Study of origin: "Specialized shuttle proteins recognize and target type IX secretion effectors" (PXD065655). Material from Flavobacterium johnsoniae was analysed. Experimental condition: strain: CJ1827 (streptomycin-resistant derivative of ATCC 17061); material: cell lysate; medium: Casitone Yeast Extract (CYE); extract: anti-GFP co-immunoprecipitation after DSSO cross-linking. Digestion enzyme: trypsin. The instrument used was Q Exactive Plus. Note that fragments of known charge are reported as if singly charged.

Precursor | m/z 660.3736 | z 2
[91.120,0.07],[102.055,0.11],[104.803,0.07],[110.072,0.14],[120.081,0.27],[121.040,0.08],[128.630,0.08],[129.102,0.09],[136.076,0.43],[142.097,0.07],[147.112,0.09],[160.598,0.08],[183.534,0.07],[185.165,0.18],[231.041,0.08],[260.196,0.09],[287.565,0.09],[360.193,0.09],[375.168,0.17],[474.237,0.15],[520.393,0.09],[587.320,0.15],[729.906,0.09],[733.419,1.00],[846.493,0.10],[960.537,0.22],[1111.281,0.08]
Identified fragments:
ion	m/z
y1 +K	147.112
y2 +I	260.196
y7	733.419
y8 +L	846.493
y9 +N	960.537
b3 +VLM[Oxidation]	360.193
b4 +N	474.237
b5 +L	587.320
y1-H2O	129.102
a2	185.165
internal LM[Oxidation]N	375.168
imm F	120.081
Candidates, best first:
1) VLM[Oxidation]NLPAASFIK	fairly high
Chemical formula: C61H102N14O16S; Share of listed intensity explained: 61%; Bond coverage: 5 of 11; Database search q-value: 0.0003; Protein match: Outer membrane efflux protein (Fjoh_4293, A5FBX4); Position in protein: 201-212; Taxon: Flavobacterium johnsoniae; Residues the ladder does not order: V1-M3, P6-F10